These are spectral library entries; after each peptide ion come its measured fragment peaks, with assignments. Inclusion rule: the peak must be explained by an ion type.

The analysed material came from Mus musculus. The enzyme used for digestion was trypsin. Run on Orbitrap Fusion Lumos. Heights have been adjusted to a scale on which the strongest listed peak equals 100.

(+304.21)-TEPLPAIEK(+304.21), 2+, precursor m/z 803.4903
169.0965 <6> <internal-PA>
183.1483 <3> <internal-PL-CO>
211.1423 <2> <internal-PL>
282.1800 <7> <internal-LPA>
305.2134 <24> <intact tag>
378.2655 <6> <a1>
379.2336 <3> <internal-PLPA>
406.2613 <32> <b1>
411.2229 <6> <internal-PAIE>
431.2709 <3> <y5 2+>
451.3186 <45> <y1>
492.3162 <3> <internal-PLPAI>
507.3087 <15> <a2>
517.2936 <6> <b2-H2O>
535.3035 <66> <b2>
562.3514 <4> <y2-H2O>
580.3611 <34> <y2>
614.3483 <2> <b3-H2O>
621.3601 <3> <internal-PLPAIE>
632.3588 <20> <b3>
693.4453 <18> <y3>
717.4452 <33> <a4>
745.4404 <58> <b4>
764.4821 <6> <y4>
794.4823 <5> <precursor-H2O 2+>
842.5008 <4> <b5>
861.5355 <100> <y5>
885.5329 <4> <a6>
913.5295 <18> <b6>
974.6202 <4> <y6>
1026.6151 <16> <b7>
1071.6729 <38> <y7>
1155.6570 <9> <b8>
1182.7047 <6> <y8-H2O>
1200.7089 <6> <y8>
Estimated confidence: confident, 99%

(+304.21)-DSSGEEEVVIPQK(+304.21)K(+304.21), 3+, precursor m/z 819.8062
241.0809 <4> <internal-EE-H2O>
259.0914 <8> <internal-EE>
305.2133 <11> <intact tag>
420.2402 <12> <b1>
445.1564 <2> <internal-GEEE>
451.3185 <14> <y1>
507.2733 <2> <b2>
594.3039 <8> <b3>
651.3257 <7> <b4>
752.3724 <2> <a5>
780.3676 <25> <b5>
883.6205 <6> <y2>
909.4106 <21> <b6>
994.6559 <2> <y3-NH3>
1010.4524 <5> <a7>
1011.6840 <3> <y3>
1038.4523 <58> <b7>
1108.7306 <100> <y4>
1109.5259 <5> <a8>
1137.5201 <33> <b8>
1208.5927 <2> <a9>
1221.8157 <16> <y5>
1236.5906 <34> <b9>
1320.8846 <4> <y6>
1349.6714 <16> <b10>
Estimated confidence: confident, 99%